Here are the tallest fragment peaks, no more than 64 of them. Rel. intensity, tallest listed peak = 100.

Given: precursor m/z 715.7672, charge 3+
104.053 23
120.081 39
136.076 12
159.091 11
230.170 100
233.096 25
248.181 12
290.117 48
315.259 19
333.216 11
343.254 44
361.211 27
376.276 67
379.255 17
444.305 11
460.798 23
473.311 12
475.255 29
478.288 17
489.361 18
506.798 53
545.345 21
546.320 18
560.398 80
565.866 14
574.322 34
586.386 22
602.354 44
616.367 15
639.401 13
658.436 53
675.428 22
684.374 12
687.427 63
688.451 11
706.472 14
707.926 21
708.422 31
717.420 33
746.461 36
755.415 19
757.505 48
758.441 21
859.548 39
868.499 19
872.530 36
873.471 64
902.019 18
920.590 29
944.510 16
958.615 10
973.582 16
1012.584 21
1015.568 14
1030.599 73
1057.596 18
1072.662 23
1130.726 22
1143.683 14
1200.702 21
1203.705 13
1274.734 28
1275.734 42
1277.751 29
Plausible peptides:
1. [TMT6plex]-LPEDAIFPLPPPRPK[TMT6plex] 0.99
Chemical formula: C97[13C]8H167N21[15N]2O24
Precursor mass error: +1.6 ppm
Intensity explained: 28%
Cleavages seen: 7 of 14
Precursor neutral mass: 2144.280 Da
Residues whose order the peaks leave open: P2-D4, P8-L9, P10-P14
Ion assignments:
y1	376.28
y6	920.59
y6++	460.80
y8	1130.73
y8++	565.87
y9++	639.40
y14++	902.02
b1	343.25
b4	684.37
b5	755.42
b6	868.50
b7	1015.57
y10-NH3++	687.43
a1	315.26
imm F	120.08
intact tag	230.17

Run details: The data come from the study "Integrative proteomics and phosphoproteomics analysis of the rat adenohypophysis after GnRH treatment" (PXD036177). Species: Rattus norvegicus. Experimental condition: material: adenohypophysis; multiplexed conditions: negative control and GnRH (gonadorelin) treated. The digesting enzyme was trypsin. The measurements used Q Exactive HF as the mass spectrometer and HCD for fragmentation.